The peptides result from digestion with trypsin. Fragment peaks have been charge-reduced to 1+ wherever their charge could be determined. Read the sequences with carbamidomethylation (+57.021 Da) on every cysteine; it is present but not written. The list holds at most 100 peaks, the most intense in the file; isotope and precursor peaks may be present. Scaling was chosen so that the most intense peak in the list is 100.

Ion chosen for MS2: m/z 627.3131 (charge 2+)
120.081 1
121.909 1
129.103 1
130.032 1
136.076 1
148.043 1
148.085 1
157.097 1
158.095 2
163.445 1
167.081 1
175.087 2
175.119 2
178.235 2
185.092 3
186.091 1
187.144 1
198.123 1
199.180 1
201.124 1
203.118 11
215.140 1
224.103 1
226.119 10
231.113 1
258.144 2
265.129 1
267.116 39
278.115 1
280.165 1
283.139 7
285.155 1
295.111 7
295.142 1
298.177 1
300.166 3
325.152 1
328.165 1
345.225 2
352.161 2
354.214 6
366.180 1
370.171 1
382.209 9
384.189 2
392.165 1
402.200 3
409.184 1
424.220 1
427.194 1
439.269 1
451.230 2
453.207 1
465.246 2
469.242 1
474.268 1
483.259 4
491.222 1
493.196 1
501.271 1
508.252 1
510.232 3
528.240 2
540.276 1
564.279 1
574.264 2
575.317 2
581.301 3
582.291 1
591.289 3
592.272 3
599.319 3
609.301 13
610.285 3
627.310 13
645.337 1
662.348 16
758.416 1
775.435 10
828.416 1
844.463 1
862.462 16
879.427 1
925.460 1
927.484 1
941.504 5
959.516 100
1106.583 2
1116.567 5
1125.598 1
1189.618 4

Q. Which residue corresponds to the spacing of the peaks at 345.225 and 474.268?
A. The separation is 129.043, consistent with glutamate (E) at residue mass 129.043.

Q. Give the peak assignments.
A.
y1 +R: 175.119
y3 +AV: 345.225
y4 +E: 474.268
y5 +T: 575.317
y6 +S: 662.348
y7 +I: 775.435
y8 +S: 862.462
y9 +P: 959.516
y10 +F: 1106.583
b2 +M(ox)F: 295.111
b3 +P: 392.165
y1-NH3: 158.095
y9-H2O: 941.504
b2-CH4SO: 231.113
b3-CH4SO: 328.165
b5-H2O: 574.264
a2: 267.116
precursor²⁺: 627.310
internal PS-CO: 157.097
internal PS-H2O: 167.081
internal PS: 185.092
internal SI: 201.124
internal PSI-H2O: 280.165
internal PSI: 298.177
imm F: 120.081

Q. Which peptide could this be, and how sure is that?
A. M(ox)FPSISTEAVR, 0.99

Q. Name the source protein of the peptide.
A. asparaginase (LOC113504784, A0A7E5WQV4, Trichoplusia ni), residues 285 to 295.

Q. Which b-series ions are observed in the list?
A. b2 and b3.